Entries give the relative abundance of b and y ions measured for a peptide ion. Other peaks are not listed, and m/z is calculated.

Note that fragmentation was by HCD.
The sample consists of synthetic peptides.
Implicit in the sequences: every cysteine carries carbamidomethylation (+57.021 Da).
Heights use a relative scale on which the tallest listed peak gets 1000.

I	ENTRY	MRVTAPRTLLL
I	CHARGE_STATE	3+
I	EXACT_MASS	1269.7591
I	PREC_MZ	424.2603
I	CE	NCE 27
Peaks
x=132.102 y=246 y1
x=245.186 y=32 y2
x=288.149 y=7 b2
x=406.732 y=23 b7++
x=457.255 y=69 b8++
x=513.797 y=512 b9++
x=559.302 y=13 b5
x=570.340 y=1000 b10++
x=712.472 y=26 y6
END

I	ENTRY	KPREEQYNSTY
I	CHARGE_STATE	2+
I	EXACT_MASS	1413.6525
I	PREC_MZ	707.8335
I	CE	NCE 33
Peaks
x=182.081 y=828 y1
x=283.129 y=993 y2
x=370.161 y=93 y3
x=382.256 y=120 b3
x=384.704 y=251 b6++
x=466.235 y=520 b7++
x=523.257 y=1000 b8++
x=566.773 y=987 b9++
x=617.297 y=527 b10++
x=640.341 y=406 b5
x=768.400 y=670 b6
x=931.463 y=834 b7
x=1045.506 y=859 b8
x=1132.538 y=295 b9
x=1286.565 y=295 y10
END

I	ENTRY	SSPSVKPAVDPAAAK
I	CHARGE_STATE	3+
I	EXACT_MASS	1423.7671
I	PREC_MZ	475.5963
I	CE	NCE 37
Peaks
x=147.113 y=145 y1
x=175.071 y=226 b2
x=218.150 y=148 y2
x=229.142 y=134 y5++
x=272.124 y=6 b3
x=286.656 y=17 y6++
x=289.187 y=156 y3
x=359.156 y=2 b4
x=360.224 y=114 y4
x=420.235 y=107 y9++
x=457.277 y=1000 y5
x=484.282 y=107 y10++
x=533.282 y=6 b11++
x=533.816 y=4 y11++
x=572.304 y=143 y6
x=577.332 y=52 y12++
x=604.320 y=2 b13++
x=625.859 y=23 y13++
x=671.372 y=67 y7
x=742.409 y=58 y8
x=839.462 y=466 y9
x=967.557 y=35 y10
x=1066.625 y=5 y11
x=1153.658 y=6 y12
END

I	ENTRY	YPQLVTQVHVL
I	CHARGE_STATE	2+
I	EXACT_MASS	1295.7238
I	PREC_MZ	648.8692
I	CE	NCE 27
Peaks
x=132.102 y=24 y1
x=231.170 y=40 y2
x=261.123 y=154 b2
x=368.229 y=179 y3
x=389.182 y=151 b3
x=467.298 y=64 y4
x=502.266 y=195 b4
x=518.811 y=70 y9++
x=533.788 y=945 b9++
x=567.338 y=1000 y10++
x=583.322 y=573 b10++
x=595.356 y=52 y5
x=601.334 y=133 b5
x=696.404 y=307 y6
x=702.382 y=35 b6
x=795.472 y=321 y7
x=830.441 y=47 b7
x=908.556 y=258 y8
x=929.509 y=129 b8
x=1036.615 y=223 y9
x=1066.568 y=95 b9
x=1133.668 y=36 y10
END

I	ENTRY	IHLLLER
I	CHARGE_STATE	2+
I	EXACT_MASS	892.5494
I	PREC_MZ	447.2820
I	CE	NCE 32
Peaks
x=175.119 y=194 y1
x=251.150 y=580 b2
x=304.162 y=26 y2
x=364.234 y=140 b3
x=390.740 y=635 y6++
x=417.246 y=90 y3
x=477.318 y=21 b4
x=530.330 y=476 y4
x=590.402 y=5 b5
x=643.414 y=1000 y5
x=780.473 y=66 y6
END

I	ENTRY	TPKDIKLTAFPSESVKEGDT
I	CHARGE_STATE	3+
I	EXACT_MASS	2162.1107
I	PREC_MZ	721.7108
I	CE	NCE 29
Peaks
x=120.066 y=63 y1
x=199.108 y=87 b2
x=235.092 y=19 y2
x=327.203 y=49 b3
x=342.208 y=32 b6++
x=398.750 y=50 b7++
x=421.157 y=36 y4
x=442.230 y=92 b4
x=449.274 y=81 b8++
x=484.792 y=164 b9++
x=524.743 y=1000 y10++
x=549.251 y=235 y5
x=555.314 y=141 b5
x=558.327 y=375 b10++
x=598.278 y=205 y11++
x=606.853 y=78 b11++
x=648.320 y=92 y6
x=650.369 y=43 b12++
x=683.409 y=77 b6
x=714.890 y=26 b13++
x=735.352 y=189 y7
x=796.493 y=80 b7
x=804.909 y=13 y15++
x=807.940 y=23 b15++
x=861.451 y=22 y16++
x=864.395 y=119 y8
x=871.988 y=17 b16++
x=897.540 y=45 b8
x=918.965 y=31 y17++
x=951.427 y=279 y9
x=968.578 y=98 b9
x=983.012 y=54 y18++
x=1022.534 y=26 b19++
x=1048.479 y=858 y10
x=1115.646 y=274 b10
x=1195.548 y=82 y11
x=1266.585 y=42 y12
END

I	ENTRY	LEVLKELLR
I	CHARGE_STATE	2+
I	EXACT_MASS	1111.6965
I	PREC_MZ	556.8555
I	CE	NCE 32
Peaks
x=175.119 y=145 y1
x=243.134 y=1000 b2
x=288.203 y=43 y2
x=329.716 y=121 y5++
x=342.202 y=427 b3
x=386.258 y=136 y6++
x=401.287 y=118 y3
x=435.792 y=578 y7++
x=455.286 y=34 b4
x=500.314 y=358 y8++
x=530.330 y=425 y4
x=583.381 y=16 b5
x=658.425 y=709 y5
x=712.424 y=31 b6
x=771.509 y=629 y6
x=825.508 y=24 b7
x=870.577 y=536 y7
x=938.592 y=18 b8
x=999.620 y=95 y8
END

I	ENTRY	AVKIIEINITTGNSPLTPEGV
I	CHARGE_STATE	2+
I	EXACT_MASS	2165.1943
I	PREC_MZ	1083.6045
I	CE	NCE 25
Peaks
x=401.203 y=1000 y4
x=502.251 y=139 y5
x=525.376 y=30 b5
x=654.419 y=27 b6
x=712.388 y=194 y7
x=767.503 y=89 b7
x=799.420 y=42 y8
x=881.545 y=33 b8
x=883.507 y=40 b17++
x=913.463 y=35 y9
x=970.484 y=97 y10
x=994.630 y=105 b9
x=1095.677 y=38 b10
x=1172.579 y=129 y12
x=1196.725 y=41 b11
x=1367.789 y=66 b13
x=1454.821 y=94 b14
x=1766.006 y=152 b17
END

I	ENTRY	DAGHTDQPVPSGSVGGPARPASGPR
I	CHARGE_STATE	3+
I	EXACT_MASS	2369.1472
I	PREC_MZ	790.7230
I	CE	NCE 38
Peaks
x=175.119 y=105 y1
x=187.071 y=37 b2
x=244.093 y=118 b3
x=272.172 y=38 y2
x=329.193 y=44 y3
x=363.146 y=30 b7++
x=381.152 y=319 b4
x=416.225 y=31 y4
x=454.757 y=13 y9++
x=482.199 y=215 b5
x=483.267 y=16 y10++
x=487.262 y=14 y5
x=511.778 y=35 y11++
x=561.312 y=36 y12++
x=584.315 y=231 y6
x=597.226 y=170 b6
x=633.339 y=44 y14++
x=676.855 y=39 y15++
x=725.381 y=839 y16++
x=774.916 y=141 y17++
x=823.442 y=1000 y18++
x=887.471 y=365 y19++
x=921.406 y=39 b9
x=944.985 y=176 y20++
x=965.528 y=16 y10
x=995.509 y=227 y21++
x=1022.549 y=24 y11
x=1449.756 y=50 y16
END

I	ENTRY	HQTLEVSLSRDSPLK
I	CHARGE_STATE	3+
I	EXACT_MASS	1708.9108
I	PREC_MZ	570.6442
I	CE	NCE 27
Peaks
x=147.113 y=349 y1
x=260.197 y=25 y2
x=266.125 y=407 b2
x=357.250 y=36 y3
x=367.172 y=33 b3
x=444.282 y=209 y4
x=551.317 y=229 y10++
x=559.309 y=405 y5
x=609.299 y=170 b5
x=633.826 y=310 b11++
x=672.380 y=127 y12++
x=677.341 y=391 b12++
x=722.904 y=1000 y13++
x=782.410 y=698 b14++
x=786.933 y=817 y14++
x=795.400 y=34 b7
x=1002.558 y=41 y9
END

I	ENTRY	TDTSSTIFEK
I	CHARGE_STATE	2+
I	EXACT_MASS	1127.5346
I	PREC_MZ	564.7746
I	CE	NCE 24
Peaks
x=147.113 y=75 y1
x=217.082 y=867 b2
x=276.155 y=64 y2
x=318.130 y=169 b3
x=405.162 y=32 b4
x=406.213 y=4 y7++
x=423.224 y=171 y3
x=456.737 y=109 y8++
x=492.194 y=14 b5
x=514.251 y=10 y9++
x=536.308 y=58 y4
x=593.241 y=7 b6
x=637.356 y=118 y5
x=706.325 y=10 b7
x=724.388 y=349 y6
x=811.420 y=477 y7
x=853.394 y=6 b8
x=912.467 y=1000 y8
x=982.436 y=8 b9
x=1027.494 y=126 y9
END